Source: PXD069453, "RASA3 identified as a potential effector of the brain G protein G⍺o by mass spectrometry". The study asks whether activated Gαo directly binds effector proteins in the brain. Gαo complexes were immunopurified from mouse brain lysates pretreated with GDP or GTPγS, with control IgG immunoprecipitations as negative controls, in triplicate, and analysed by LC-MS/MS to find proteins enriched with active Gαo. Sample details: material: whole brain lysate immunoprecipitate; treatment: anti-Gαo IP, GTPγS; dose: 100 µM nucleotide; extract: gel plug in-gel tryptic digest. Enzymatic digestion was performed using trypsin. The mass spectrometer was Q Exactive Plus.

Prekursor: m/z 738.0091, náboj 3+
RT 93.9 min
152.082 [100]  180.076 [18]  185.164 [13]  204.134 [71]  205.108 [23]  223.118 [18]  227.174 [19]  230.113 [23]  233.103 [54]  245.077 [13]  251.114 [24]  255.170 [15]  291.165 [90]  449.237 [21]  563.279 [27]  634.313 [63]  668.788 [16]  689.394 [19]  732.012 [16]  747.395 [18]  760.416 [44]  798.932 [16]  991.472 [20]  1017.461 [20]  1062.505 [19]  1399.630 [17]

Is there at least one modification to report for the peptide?
Yes, namely acetylation on the N-terminus.

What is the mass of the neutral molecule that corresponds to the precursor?
With 1.00728 as the proton mass, (m/z − 1.00728) × 3 = 2211.005 Da.

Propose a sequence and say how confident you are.
[Acetyl]-HAEQERDELADEIANSASGK
Posterior probability: 0.85
Could also be: something unlisted (0.15)

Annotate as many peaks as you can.
* 204.134 = y2
* 291.165 = y3
* 449.237 = y5
* 563.279 = y6
* 634.313 = y7
* 747.395 = y8
* 991.472 = y10
* 1062.505 = y11
* 180.076 = b1
* 251.114 = b2
* 668.788 = b11++
* 233.103 = b2-H2O
* 152.082 = a1
* 223.118 = a2
* 732.012 = p-H2O+++
* 245.077 = int. DE

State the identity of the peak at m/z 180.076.
What appears at m/z 180.076 is b1, namely the first residue (H), charge 1+.